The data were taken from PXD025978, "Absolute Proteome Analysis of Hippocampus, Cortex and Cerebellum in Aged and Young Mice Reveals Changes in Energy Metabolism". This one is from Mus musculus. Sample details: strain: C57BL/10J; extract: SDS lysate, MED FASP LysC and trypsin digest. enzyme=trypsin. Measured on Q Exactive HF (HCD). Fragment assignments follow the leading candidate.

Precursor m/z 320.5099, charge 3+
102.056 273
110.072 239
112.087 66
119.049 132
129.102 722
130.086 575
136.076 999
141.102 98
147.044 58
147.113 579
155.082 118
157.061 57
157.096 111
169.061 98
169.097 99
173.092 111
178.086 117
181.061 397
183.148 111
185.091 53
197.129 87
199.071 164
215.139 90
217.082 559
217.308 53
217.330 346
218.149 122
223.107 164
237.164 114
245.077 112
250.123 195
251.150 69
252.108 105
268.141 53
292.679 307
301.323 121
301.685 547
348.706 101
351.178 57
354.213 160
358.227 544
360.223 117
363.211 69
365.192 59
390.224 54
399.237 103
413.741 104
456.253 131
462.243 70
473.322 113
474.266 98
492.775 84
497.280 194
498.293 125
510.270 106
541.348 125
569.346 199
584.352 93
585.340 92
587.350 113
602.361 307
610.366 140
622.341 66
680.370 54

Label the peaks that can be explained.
{"147.113": "y1 +K", "218.149": "y2 +A", "473.322": "y4 +RV", "237.164": "y4²⁺", "602.361": "y5 +E", "301.685": "y5²⁺", "358.227": "y6²⁺ +L", "245.077": "b2 +DE", "129.102": "y1-H2O", "130.086": "y1-NH3", "584.352": "y5-H2O", "585.340": "y5-NH3", "292.679": "y5-H2O²⁺", "413.741": "y7-H2O²⁺", "217.082": "a2", "399.237": "int(LER)", "456.253": "int(ERVA)", "102.056": "imm E", "112.087": "imm R-NH3"}

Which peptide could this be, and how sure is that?
DELERVAK
Posterior probability: 0.99